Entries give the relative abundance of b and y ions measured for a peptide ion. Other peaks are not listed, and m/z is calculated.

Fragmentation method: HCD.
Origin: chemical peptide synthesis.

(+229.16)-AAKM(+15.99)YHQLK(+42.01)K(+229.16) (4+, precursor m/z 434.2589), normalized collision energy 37
273.6943/8 (y2^2)
301.2073/4 (b1)
372.2444/5 (b2)
376.2757/100 (y1)
462.7950/19 (y5^2)
474.2522/11 (b6^2)
500.3394/14 (b3)
538.2814/9 (b7^2)
544.3267/3 (y6^2)
546.3813/44 (y2)
594.8235/5 (b8^2)
617.8444/6 (y7^2)
659.4653/23 (y3)
787.5239/15 (y4)

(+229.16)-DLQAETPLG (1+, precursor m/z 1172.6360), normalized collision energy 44
189.1234/1 (y2)
286.1761/3 (y3)
345.1971/100 (b1)
458.2812/34 (b2)
586.3398/53 (b3)
657.3769/15 (b4)
786.4195/7 (b5)

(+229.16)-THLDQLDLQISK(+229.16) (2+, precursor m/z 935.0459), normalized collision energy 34
331.2179/85 (b1)
376.2757/83 (y1)
463.3078/100 (y2)
468.2768/45 (b2)
469.2689/9 (b6^2)
526.7823/11 (b7^2)
576.3918/32 (y3)
581.3608/28 (b3)
647.3536/11 (b9^2)
696.3878/86 (b4)
704.4504/24 (y4)
769.9406/31 (y11^2)
817.5345/64 (y5)
824.4464/27 (b5)
932.5614/36 (y6)
937.5305/25 (b6)
1045.6455/18 (y7)
1052.5574/55 (b7)
1165.6415/19 (b8)
1173.7041/44 (y8)
1288.7310/28 (y9)
1293.7001/28 (b9)
1401.8151/21 (y10)

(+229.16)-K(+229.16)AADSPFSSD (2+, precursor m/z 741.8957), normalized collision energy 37
134.0448/9 (y1)
221.0768/21 (y2)
308.1089/6 (y3)
466.2843/100 (b5^2)
514.8107/61 (b6^2)
552.2300/12 (y5)
587.4281/27 (b1)
588.3448/70 (b7^2)
631.8609/27 (b8^2)
639.2620/3 (y6)
658.4652/15 (b2)
729.5023/9 (b3)
844.5293/73 (b4)
931.5613/27 (b5)
1175.6825/3 (b7)

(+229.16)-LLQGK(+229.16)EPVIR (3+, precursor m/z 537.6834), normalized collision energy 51
175.1190/100 (y1)
288.2030/11 (y2)
343.2543/82 (b1)
387.2714/4 (y3)
456.3383/51 (b2)
484.3242/66 (y4)
499.8418/19 (b5^2)
514.3267/1 (y7^2)
564.3631/12 (b6^2)
584.3969/19 (b3)
612.8895/2 (b7^2)
613.3668/6 (y5)
634.8980/2 (y9^2)
641.4184/15 (b4)
1027.6461/2 (y7)
1224.7716/1 (b7)

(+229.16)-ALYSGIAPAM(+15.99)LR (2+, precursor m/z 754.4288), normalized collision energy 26
175.1190/43 (y1)
288.2030/11 (y2)
301.2073/87 (b1)
414.2914/100 (b2)
435.2384/2 (y3)
577.3547/77 (b3)
603.3283/34 (y5)
604.3288/5 (y11^2)
664.3867/38 (b4)
674.3654/37 (y6)
721.4082/30 (b5)
787.4495/9 (y7)
834.4922/51 (b6)
844.4709/30 (y8)
905.5294/98 (b7)
931.5030/49 (y9)
1002.5822/3 (b8)
1073.6193/9 (b9)
1094.5663/48 (y10)
1207.6504/35 (y11)
1220.6547/8 (b10)
1333.7388/10 (b11)

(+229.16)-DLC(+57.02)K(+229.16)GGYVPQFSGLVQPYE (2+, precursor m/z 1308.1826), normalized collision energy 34
148.0604/5 (y1)
311.1237/96 (y2)
345.1971/31 (b1)
408.1765/100 (y3)
458.2812/9 (b2)
536.2351/12 (y4)
618.3119/8 (b3)
724.9022/5 (b9^2)
788.9315/37 (b10^2)
862.4658/20 (b11^2)
905.9818/16 (b12^2)
934.4925/46 (b13^2)
975.5698/11 (b4)
991.0345/32 (b14^2)
1032.5912/8 (b5)
1040.5687/16 (b15^2)
1089.6127/14 (b6)
1104.5980/10 (b16^2)
1234.6560/2 (b18^2)
1252.6760/57 (b7)
1264.6208/2 (y11)
1351.7444/72 (b8)
1576.8557/5 (b10)
1723.9242/1 (b11)

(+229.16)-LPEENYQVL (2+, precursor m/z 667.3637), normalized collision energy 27
132.1019/5 (y1)
231.1703/31 (y2)
343.2543/19 (b1)
359.2289/4 (y3)
569.3496/22 (b3)
698.3922/24 (b4)
812.4351/100 (b5)
975.4985/36 (b6)
991.4731/1 (y8)
1103.5570/54 (b7)
1202.6255/2 (b8)

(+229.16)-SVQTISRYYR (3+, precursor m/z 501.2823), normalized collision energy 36
175.1190/100 (y1)
317.2022/30 (b1)
329.1770/7 (y4^2)
338.1823/16 (y2)
372.6930/4 (y5^2)
416.2707/89 (b2)
429.2350/7 (y6^2)
479.7589/7 (y7^2)
543.7881/7 (y8^2)
544.3292/91 (b3)
582.8323/14 (b8^2)
593.3224/18 (y9^2)
645.3769/89 (b4)
657.3467/5 (y4)
664.3640/35 (b9^2)
744.3787/7 (y5)
758.4610/9 (b5)
845.4930/5 (b6)
857.4628/4 (y6)
958.5105/5 (y7)
1086.5691/4 (y8)

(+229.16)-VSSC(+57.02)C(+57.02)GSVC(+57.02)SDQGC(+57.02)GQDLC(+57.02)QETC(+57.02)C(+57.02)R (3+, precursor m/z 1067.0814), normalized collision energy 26
329.2386/2 (b1)
335.1496/1 (y2)
495.1802/4 (y3)
596.2279/5 (y4)
663.3333/2 (b4)
725.2705/5 (y5)
822.3051/3 (y13^2)
823.3640/2 (b5)
853.3291/6 (y6)
880.3854/2 (b6)
967.4175/5 (b7)
1013.3597/11 (y7)
1066.4858/100 (b8)
1126.4438/4 (y8)
1226.5165/7 (b9)
1241.4707/5 (y9)
1313.5486/3 (b10)
1426.5508/5 (y11)
1428.5756/5 (b11)
1556.6340/4 (b12)
1643.6029/2 (y13)

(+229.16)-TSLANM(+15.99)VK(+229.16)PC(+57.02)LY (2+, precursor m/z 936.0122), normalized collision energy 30
331.2179/18 (b1)
418.2499/15 (b2)
455.1959/2 (y3)
531.3340/23 (b3)
552.2487/34 (y4)
602.3711/22 (b4)
660.3915/100 (b8^2)
708.9179/3 (b9^2)
716.4140/15 (b5)
788.9332/21 (b10^2)
845.4752/48 (b11^2)
863.4494/10 (b6)
909.5065/32 (y5)
962.5178/11 (b7)
1008.5750/12 (y6)
1155.6104/6 (y7)
1269.6533/10 (y8)
1319.7758/23 (b8)
1340.6904/10 (y9)
1453.7744/2 (y10)
1540.8065/7 (y11)

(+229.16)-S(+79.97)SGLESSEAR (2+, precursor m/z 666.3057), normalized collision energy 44
175.1190/97 (y1)
246.1561/100 (y2)
375.1987/5 (y3)
397.1686/7 (b1)
462.2307/5 (y4)
541.2220/9 (b3)
549.2627/33 (y5)
654.3062/8 (b4)
678.3053/7 (y6)
783.3487/4 (b5)
791.3893/7 (y7)
848.4108/7 (y8)
935.4429/7 (y9)

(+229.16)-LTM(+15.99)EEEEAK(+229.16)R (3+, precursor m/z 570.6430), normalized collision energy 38
175.1190/71 (y1)
266.6920/5 (y2^2)
302.2106/82 (y3^2)
343.2543/36 (b1)
366.7319/100 (y4^2)
431.2532/95 (y5^2)
444.3019/25 (b2)
495.7745/74 (y6^2)
560.2958/20 (y7^2)
591.3373/11 (b3)
603.4139/3 (y3)
633.8135/2 (y8^2)
684.3373/10 (y9^2)
720.3799/13 (b4)
768.4050/15 (b9^2)
849.4225/8 (b5)
978.4651/3 (b6)
990.5417/2 (y6)

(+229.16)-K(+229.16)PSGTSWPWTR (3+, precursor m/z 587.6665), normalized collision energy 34
175.1190/51 (y1)
276.1666/4 (y2)
280.1530/3 (y4^2)
294.2177/100 (b1^2)
342.7441/4 (b2^2)
386.2601/10 (b3^2)
414.7708/6 (b4^2)
462.2459/4 (y3)
465.2946/16 (b5^2)
508.8107/63 (b6^2)
559.2987/38 (y4)
601.8503/98 (b7^2)
650.3767/3 (b8^2)
743.4164/19 (b9^2)
745.3780/9 (y5)
793.9402/17 (b10^2)
832.4100/10 (y6)
933.4577/3 (y7)
990.4792/7 (y8)
1016.6141/6 (b6)
1077.5112/8 (y9)
1174.5640/49 (y10)
1202.6934/5 (b7)